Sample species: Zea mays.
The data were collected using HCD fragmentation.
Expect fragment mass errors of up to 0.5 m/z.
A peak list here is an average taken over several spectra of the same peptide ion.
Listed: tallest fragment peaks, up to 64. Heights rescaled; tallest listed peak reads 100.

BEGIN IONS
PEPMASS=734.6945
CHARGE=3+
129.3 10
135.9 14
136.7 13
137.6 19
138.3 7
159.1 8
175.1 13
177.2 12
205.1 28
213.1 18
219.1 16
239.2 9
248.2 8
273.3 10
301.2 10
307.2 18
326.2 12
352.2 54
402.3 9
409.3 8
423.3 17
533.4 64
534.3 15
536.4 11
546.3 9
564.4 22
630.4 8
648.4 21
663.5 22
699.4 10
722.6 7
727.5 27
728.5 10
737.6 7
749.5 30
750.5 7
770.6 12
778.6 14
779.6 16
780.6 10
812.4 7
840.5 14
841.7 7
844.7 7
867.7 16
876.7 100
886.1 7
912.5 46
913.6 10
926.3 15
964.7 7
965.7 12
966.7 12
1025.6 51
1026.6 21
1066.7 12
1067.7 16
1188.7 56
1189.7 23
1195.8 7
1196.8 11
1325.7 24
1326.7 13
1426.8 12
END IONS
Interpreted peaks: y(1) +R 175.1; y(4) +NML 533.4; y(5) +N[+0.9840] 648.4; y(6) +T 749.5; y(7) +Y 912.5; y(8) +L 1025.6; y(9) +Y 1188.7; y(10) +H 1325.7; y(11) +T 1426.8; y(12)^2 +L 770.6; y(14)^2 +PD 876.7; y(15)^2 +V 926.3; b(2) +FG 205.1; b(3) +F 352.2; b(12)^2 727.5; y(3)-17 402.3; y(5)-18 630.4; y(14)-18^2 867.7; a(2) 177.2; a(4) 423.3; y(10)^2 or b(6) 663.5; y(4) iso1 534.3; y(6) iso1 750.5; y(7) iso1 913.6; y(8) iso1 1026.6; y(9) iso1 1189.7; y(10) iso1 1326.7
Top candidate: FGFVPDLTHYLYTN[+0.9840]NMLR (0.75) or FGFVPDLTHYLYTNN[+0.9840]MLR (0.25)